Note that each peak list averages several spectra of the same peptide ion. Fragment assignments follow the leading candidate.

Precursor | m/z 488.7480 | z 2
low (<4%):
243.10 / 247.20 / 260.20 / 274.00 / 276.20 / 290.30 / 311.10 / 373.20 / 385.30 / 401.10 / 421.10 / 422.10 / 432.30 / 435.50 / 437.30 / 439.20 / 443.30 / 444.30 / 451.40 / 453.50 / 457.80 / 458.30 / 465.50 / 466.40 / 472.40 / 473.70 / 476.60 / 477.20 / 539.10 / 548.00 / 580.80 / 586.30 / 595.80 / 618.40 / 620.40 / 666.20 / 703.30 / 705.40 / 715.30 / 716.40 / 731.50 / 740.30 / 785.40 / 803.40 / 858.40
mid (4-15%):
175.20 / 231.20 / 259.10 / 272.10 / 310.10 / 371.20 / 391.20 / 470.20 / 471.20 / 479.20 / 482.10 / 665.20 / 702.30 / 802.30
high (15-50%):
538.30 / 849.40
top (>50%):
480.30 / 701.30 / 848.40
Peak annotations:
y1 +R	175.20
y3 +TD	391.20
y4 +F	538.30
y5 +Y	701.30
y6 +F	848.40
b2 +KF	276.20
b3 +Y	439.20
b6 +FTD	802.30
y2-H2O	272.10
b2-NH3	259.10
b6-NH3	785.40
y5 isotope	702.30
b6 isotope	803.40
y6 isotope	849.40
Hits:
#1 KFYFTDR - very strong
Mods: none | Chemical formula: C47H65N11O12 | Calculated monoisotopic mass: 975.4814 Da | From protein: Oxalate--CoA ligase (pcs60, O74976) | Location: 480-486 | Species: Schizosaccharomyces pombe

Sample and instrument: Species of origin: Schizosaccharomyces pombe. Fragmentation by CID. Low-resolution MS/MS; allow 0.5 m/z on fragment masses.